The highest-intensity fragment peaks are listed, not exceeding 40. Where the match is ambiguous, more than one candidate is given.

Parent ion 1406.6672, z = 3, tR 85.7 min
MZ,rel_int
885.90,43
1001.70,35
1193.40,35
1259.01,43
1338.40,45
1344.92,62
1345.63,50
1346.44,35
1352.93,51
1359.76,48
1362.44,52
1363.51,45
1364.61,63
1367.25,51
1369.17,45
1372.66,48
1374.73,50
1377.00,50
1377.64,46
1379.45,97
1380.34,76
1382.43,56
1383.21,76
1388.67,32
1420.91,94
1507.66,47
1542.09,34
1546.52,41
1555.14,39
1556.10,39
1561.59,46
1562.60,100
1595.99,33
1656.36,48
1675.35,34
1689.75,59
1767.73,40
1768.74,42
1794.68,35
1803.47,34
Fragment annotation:
1345.63	y11
1561.59	y13 +SE
1689.75	y14 +Q
1193.40	y21^2
1259.01	y22^2 +M
1420.91	y25^2 +PLI
1377.64	b12
1767.73	b32^2
1346.44	y11 isotope
Hits:
- EVIEAMASFNERPLIMALSNPTLQSEC[Carbamidomethyl]TAEEAYTWSK selected as M+1 (confidence 45%)
- EVIEAMASFN[Deamidated]ERPLIMALSNPTLQSEC[Carbamidomethyl]TAEEAYTWSK (confidence 5%)
- something unlisted (confidence 50%)
Observed mass: 4216.980 Da (M+1 peak)

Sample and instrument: The enzyme used for digestion was trypsin. Ion dissociation was performed by CID. MS2 resolution: low (0.5 m/z tolerance).